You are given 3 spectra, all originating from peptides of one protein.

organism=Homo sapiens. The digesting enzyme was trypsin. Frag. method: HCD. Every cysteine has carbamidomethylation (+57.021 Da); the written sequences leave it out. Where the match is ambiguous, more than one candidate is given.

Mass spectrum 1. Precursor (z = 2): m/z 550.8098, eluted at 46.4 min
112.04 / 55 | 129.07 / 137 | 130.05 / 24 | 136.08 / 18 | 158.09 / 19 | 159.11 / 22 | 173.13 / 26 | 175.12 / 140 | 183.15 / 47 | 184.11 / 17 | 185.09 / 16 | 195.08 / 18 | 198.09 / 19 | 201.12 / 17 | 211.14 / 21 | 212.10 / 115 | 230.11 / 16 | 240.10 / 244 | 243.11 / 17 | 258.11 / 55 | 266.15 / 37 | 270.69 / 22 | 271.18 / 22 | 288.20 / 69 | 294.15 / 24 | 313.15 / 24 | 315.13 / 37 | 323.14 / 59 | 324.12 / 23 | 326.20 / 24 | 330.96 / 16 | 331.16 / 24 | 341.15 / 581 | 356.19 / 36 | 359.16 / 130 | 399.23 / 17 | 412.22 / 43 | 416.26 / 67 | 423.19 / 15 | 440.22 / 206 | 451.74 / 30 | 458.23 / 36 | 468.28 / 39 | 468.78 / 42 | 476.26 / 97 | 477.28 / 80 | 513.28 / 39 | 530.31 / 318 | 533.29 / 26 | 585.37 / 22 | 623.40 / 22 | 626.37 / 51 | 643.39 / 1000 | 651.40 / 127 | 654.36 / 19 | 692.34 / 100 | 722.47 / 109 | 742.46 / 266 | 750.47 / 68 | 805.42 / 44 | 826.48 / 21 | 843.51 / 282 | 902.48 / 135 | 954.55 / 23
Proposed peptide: [+42.0106]-SQTVLNQLR
Conf.: very high, 99%
Fragment matches: b1 = 130.05 | y1-NH3 = 158.09 | int(TV-CO) = 173.13 | y1 = 175.12 | int(TV) = 201.12 | a2 = 230.11 | b2-H2O = 240.10 | int(NQ) = 243.11 | b2 = 258.11 | y2-NH3 = 271.18 | y2 = 288.20 | a3 = 331.16 | b3-H2O = 341.15 | int(LNQ) = 356.19 | b3 = 359.16 | y3-NH3 = 399.23 | y3 = 416.26 | b4-H2O = 440.22 | b4 = 458.23 | y8-H2O++ = 477.28 | y4-NH3 = 513.28 | y4 = 530.31 | y5-NH3 = 626.37 | y5 = 643.39 | y6 = 742.46 | y7-NH3 = 826.48 | y7 = 843.51 | y8-NH3 = 954.55

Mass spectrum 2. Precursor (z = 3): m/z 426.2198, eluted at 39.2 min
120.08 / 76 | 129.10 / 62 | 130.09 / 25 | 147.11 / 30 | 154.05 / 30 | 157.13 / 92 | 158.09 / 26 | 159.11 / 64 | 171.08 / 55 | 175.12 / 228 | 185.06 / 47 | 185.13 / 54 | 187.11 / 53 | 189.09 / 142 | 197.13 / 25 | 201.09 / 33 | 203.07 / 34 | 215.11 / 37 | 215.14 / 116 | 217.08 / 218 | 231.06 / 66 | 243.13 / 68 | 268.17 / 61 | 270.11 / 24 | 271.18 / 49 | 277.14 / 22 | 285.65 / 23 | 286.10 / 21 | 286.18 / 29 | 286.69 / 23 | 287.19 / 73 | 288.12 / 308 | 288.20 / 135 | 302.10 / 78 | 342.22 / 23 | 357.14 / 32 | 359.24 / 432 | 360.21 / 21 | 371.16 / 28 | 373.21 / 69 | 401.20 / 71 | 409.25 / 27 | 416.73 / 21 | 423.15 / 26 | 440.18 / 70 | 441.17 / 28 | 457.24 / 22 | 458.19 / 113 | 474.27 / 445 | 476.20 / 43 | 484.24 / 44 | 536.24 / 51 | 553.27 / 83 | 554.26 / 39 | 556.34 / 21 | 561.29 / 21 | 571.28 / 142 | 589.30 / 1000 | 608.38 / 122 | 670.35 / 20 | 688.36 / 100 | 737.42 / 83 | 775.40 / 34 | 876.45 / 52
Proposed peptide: SEAITSVDDAIR
Conf.: very high, 99%
Fragment matches: int(AI-CO) = 157.13 | y1-NH3 = 158.09 | int(SV-CO) = 159.11 | y1 = 175.12 | int(AI) = 185.13 | int(SV) = 187.11 | a2 = 189.09 | int(IT-H2O) = 197.13 | int(EA) = 201.09 | int(DD-CO) = 203.07 | int(VD) = 215.11 | int(IT) = 215.14 | b2 = 217.08 | int(DD) = 231.06 | int(AIT-H2O) = 268.17 | b3-H2O = 270.11 | y2-NH3 = 271.18 | int(AIT) = 286.18 | b3 = 288.12 | y2 = 288.20 | int(DDA) = 302.10 | y3-NH3 = 342.22 | y3 = 359.24 | a4 = 373.21 | b4 = 401.20 | y4-NH3 = 457.24 | y4 = 474.27 | b5-H2O = 484.24 | y5 = 589.30 | b7-H2O = 670.35 | y7 = 775.40 | y8 = 876.45

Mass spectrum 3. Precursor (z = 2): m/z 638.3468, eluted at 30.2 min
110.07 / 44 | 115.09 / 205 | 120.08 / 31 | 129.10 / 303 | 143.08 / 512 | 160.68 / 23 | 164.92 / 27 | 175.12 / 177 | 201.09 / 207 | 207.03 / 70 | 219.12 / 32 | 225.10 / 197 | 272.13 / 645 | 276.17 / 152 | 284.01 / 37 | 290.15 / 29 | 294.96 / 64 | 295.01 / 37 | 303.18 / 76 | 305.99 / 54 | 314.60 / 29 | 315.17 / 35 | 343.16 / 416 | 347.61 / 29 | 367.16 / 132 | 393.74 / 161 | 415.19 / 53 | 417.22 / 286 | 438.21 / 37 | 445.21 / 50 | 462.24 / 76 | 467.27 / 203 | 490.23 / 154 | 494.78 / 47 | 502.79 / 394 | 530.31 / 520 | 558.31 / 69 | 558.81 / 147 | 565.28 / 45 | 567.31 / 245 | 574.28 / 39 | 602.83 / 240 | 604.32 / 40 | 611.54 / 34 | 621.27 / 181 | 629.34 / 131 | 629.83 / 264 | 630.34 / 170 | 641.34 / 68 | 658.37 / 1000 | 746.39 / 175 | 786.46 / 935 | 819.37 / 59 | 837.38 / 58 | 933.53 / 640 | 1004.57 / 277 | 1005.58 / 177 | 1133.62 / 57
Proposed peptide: AAEAFKQLNQR
Conf.: very high, 99%
Fragment matches: a2 = 115.09 | Imm-F = 120.08 | b2 = 143.08 | y1 = 175.12 | int(AE) = 201.09 | int(AF) = 219.12 | b3 = 272.13 | int(FK) = 276.17 | y2 = 303.18 | a4 = 315.17 | b4 = 343.16 | y6++ = 393.74 | y3 = 417.22 | a5 = 462.24 | y7++ = 467.27 | b5 = 490.23 | y8++ = 502.79 | y4 = 530.31 | y9-H2O++ = 558.31 | y9++ = 567.31 | y10++ = 602.83 | precursor-H2O++ = 629.34 | precursor-NH3++ = 629.83 | y5-NH3 = 641.34 | y5 = 658.37 | b7 = 746.39 | y6 = 786.46 | y7 = 933.53 | y8 = 1004.57 | y9 = 1133.62

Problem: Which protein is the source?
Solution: Epidermal growth factor receptor kinase substrate 8-like protein 2 (EPS8L2, Q9H6S3).

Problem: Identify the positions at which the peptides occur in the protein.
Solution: SEAITSVDDAIR (65-76), SQTVLNQLR (123-131), AAEAFKQLNQR (276-286).

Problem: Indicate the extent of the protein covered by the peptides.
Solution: 32 of 715 residues, which is 4%.